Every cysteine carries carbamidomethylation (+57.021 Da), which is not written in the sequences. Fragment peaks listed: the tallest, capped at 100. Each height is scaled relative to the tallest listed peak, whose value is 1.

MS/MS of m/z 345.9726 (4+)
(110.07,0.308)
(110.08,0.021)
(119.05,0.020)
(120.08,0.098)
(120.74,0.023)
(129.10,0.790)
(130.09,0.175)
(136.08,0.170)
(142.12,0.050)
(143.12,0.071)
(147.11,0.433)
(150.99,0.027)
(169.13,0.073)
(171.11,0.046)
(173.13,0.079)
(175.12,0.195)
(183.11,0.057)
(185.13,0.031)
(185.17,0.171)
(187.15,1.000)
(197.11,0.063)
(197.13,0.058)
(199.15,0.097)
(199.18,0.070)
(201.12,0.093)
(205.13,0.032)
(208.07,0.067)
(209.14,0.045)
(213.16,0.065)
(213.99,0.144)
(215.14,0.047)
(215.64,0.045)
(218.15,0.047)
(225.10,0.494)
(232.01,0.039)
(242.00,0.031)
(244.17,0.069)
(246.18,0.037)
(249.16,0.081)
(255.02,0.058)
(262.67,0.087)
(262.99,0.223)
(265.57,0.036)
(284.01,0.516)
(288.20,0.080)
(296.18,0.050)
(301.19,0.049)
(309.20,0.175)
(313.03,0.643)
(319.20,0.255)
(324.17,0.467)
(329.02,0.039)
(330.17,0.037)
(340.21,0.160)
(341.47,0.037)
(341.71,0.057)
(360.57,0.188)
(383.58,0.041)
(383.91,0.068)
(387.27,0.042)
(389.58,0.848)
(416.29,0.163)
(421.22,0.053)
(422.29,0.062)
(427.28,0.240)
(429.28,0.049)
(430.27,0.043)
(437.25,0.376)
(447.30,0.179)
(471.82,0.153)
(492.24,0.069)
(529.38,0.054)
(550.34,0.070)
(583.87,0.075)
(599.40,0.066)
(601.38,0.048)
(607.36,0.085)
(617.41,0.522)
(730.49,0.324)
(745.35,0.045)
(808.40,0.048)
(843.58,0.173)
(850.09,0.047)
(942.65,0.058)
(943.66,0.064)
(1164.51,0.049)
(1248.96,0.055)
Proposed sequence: TISHVIIGLKTAK (99%)
Modified residues: none; Molecular formula: C63H113N17O17; Calculated mass: 1379.8500 Da; Error: +8.1 ppm; From protein: RuvB-like 1 (RUVBL1, Q9Y265); Protein's organism: Homo sapiens; Precursor neutral mass: 1379.861 Da; Stretches of unproven order: G8-L9
Identified fragments:
y1 147.11
y2 218.15
y3 319.20
y4 447.30
y6 617.41
y6++ 309.20
y7 730.49
y7+++ 244.17
y8 843.58
y8++ 422.29
y9 942.65
y9++ 471.82
y10+++ 360.57
y11++ 583.87
y11+++ 389.58
y12+++ 427.28
b2 215.14
y1-H2O 129.10
y1-NH3 130.09
y2-NH3 201.12
y3-H2O 301.19
y4-H2O 429.28
y4-NH3 430.27
y4-NH3++ 215.64
y6-H2O 599.40
b2-H2O 197.13
b4-H2O 421.22
a2 187.15
precursor-H2O++++ 341.47
int IG-CO 143.12
int IG 171.11
int VI-CO 185.17
int SH-CO 197.11
int VI 213.16
int SH 225.10
int SHV 324.17
int ISHV 437.25
Imm-H 110.07
y9 iso1 943.66

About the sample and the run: The sample comes from Homo sapiens. The digestion used trypsin. Fragmentation type: HCD.